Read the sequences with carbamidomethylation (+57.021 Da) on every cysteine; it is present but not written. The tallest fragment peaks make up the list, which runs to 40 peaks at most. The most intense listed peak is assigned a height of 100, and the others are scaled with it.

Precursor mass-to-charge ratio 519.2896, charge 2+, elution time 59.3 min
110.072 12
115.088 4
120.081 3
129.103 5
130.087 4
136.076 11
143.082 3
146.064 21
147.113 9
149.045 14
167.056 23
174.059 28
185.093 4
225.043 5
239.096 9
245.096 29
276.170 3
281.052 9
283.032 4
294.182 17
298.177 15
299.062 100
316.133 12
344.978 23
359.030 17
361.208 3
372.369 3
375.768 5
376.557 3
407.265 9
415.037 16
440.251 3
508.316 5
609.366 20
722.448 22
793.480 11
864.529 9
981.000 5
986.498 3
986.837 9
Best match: [Acetyl]-MAALTTLFK
Estimated confidence: 99%
Also possible: none found
Modified residues: acetylation on the N-terminus
Chemical formula: C48H80N10O13S
Mass error: +1.9 ppm
Share of listed intensity explained: 40%
Backbone bonds with an ion: 8 of 8
Protein match: Cytosolic non-specific dipeptidase (CNDP2, Q96KP4)
Taxon: Homo sapiens
Observed mass: 1036.565 Da
Assignments: imm. F (120.081), y1-H2O (129.103), y1-NH3 (130.087), a1 (146.064), y1 (147.113), b1 (174.059), b2 (245.096), y2-H2O (276.170), y2 (294.182), b3 (316.133), y3 (407.265), y4 (508.316), y5 (609.366), y6 (722.448), y7 (793.480), y8 (864.529)

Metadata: The sample originates from Homo sapiens. Digestion protease: trypsin. Fragmentation mode: HCD.